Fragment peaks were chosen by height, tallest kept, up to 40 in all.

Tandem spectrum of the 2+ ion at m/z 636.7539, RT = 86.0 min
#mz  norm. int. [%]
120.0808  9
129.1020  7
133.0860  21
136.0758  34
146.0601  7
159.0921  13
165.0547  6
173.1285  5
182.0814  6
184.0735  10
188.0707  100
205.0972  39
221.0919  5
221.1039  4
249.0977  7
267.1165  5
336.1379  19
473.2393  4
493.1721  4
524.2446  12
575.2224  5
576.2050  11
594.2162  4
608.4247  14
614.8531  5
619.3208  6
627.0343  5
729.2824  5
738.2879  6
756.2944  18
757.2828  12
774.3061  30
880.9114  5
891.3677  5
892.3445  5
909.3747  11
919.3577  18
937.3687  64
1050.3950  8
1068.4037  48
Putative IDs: {"QHDETYYMW": 0.99}
Mods: none; Explained intensity: 55%; Taxon: Homo sapiens; Precursor neutral mass: 1271.493 Da
Peaks accounted for: 937.3687 = b7, 1068.4037 = b8, 205.0972 = y1, 136.0758 = immonium Y, 774.3061 = b6, 336.1379 = y2, 919.3577 = b7-H2O, 756.2944 = b6-H2O, 159.0921 = immonium W, 757.2828 = b6-NH3, 909.3747 = a7, 1050.3950 = b8-H2O, 249.0977 = b2-NH3, 493.1721 = b4-NH3, 594.2162 = b5-NH3

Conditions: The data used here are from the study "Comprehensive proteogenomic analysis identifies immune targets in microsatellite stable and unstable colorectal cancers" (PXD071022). The origin of the sample is Homo sapiens. Experimental condition: material: primary tumor tissue (colon); clinical group: colorectal adenocarcinoma; extract: HLA class I peptides (W6/32 immunoprecipitation). Prep note: protease digestion skipped. What were the spectra measured on? Orbitrap Ascend.